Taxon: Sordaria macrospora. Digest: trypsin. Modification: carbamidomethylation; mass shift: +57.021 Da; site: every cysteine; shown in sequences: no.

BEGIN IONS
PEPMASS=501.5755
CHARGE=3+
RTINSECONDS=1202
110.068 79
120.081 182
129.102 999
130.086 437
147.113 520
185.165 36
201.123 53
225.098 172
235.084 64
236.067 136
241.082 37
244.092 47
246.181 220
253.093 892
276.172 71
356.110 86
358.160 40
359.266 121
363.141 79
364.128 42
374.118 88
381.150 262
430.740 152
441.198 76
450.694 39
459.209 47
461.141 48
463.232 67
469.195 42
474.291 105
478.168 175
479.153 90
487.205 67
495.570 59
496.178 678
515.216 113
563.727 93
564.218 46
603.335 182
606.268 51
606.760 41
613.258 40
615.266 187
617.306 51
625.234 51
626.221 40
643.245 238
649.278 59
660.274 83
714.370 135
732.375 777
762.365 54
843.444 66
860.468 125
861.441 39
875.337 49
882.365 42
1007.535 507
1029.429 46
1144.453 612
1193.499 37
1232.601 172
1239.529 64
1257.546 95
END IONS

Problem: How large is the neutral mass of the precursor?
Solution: 1501.705 Da, obtained as 3 × (m/z − 1.00728).

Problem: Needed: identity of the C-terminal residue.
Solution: It is lysine (K).

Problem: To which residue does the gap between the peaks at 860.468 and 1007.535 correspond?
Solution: The interval measures 147.067 and matches phenylalanine (F), residue mass 147.068.

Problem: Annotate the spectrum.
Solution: 147.113 is y1 +K | 246.181 is y2 +V | 359.266 is y3 +I | 474.291 is y4 +D | 603.335 is y5 +E | 732.375 is y6 +E | 860.468 is y7 +K | 430.740 is y7^2 | 1007.535 is y8 +F | 463.232 is y11^3 +HQN[Deamidated] | 253.093 is b2 +DH | 381.150 is b3 +Q | 496.178 is b4 +N[Deamidated] | 643.245 is b5 +F | 450.694 is b7^2 +KE | 1029.429 is b8 +E | 515.216 is b8^2 | 1144.453 is b9 +D | 1257.546 is b10 +I | 129.102 is y1-18 | 130.086 is y1-17 | 714.370 is y6-18 | 843.444 is y7-17 | 1232.601 is y10-18 | 617.306 is y10-17^2 | 235.084 is b2-18 | 363.141 is b3-18 | 364.128 is b3-17 | 478.168 is b4-18 | 479.153 is b4-17 | 625.234 is b5-18 | 626.221 is b5-17 | 882.365 is b7-18 | 563.727 is b9-18^2 | 564.218 is b9-17^2 | 1239.529 is b10-18 | 225.098 is a2 | 495.570 is parent-18^3 | 244.092 is int QN[Deamidated] | 276.172 is int FK | 356.110 is int EED-18 | 358.160 is int EDI | 374.118 is int EED | 487.205 is int EEDI | 120.081 is F immonium

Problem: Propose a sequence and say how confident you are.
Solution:
1. DHQN[Deamidated]FKEEDIVK | 99%